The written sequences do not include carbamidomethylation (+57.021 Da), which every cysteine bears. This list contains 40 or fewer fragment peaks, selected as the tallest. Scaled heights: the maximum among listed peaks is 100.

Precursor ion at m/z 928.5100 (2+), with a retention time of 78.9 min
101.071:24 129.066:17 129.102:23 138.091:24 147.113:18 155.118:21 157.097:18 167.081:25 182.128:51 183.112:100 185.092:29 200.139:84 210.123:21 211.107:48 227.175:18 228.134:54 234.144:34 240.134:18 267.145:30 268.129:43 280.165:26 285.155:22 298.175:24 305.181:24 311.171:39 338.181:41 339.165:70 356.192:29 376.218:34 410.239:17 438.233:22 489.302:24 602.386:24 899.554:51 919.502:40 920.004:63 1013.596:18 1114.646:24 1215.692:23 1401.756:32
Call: QVGAVDATTNPSILLAASK, 0.99
Elemental formula: C80H138N22O28
Theoretical neutral mass: 1855.0051 Da
Intensity explained: 80%
Neutral mass: 1855.005 Da
Residues whose order the peaks leave open: Q1-V2, D6-A7, P11-I13
Ions assigned: a1 at 101.071, GA internal at 129.066, y1-H2O at 129.102, y1 at 147.113, VG internal at 157.097, PS-H2O internal at 167.081, PS internal at 185.092, a2 at 200.139, b2-H2O at 210.123, b2-NH3 at 211.107, IL internal at 227.175, b2 at 228.134, y2 at 234.144, b3-H2O at 267.145, b3-NH3 at 268.129, PSI-H2O internal at 280.165, b3 at 285.155, PSI internal at 298.175, y3 at 305.181, b4-H2O at 338.181, b4-NH3 at 339.165, b4 at 356.192, y4 at 376.218, b5-NH3 at 438.233, y5 at 489.302, y6 at 602.386, y9 at 899.554, p-H2O²⁺ at 919.502, p-H2O²⁺ isotope at 920.004, y10 at 1013.596, y11 at 1114.646, y12 at 1215.692, y14 at 1401.756

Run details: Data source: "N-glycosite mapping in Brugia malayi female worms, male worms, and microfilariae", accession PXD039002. Sample origin: Brugia malayi. Conditions of this sample: material: microfilariae; time: microfilariae; treatment: PNGase F deglycosylation in 18O water; extract: total tryptic peptides (no enrichment). The sample was digested using trypsin. Instrument: Q Exactive, HCD.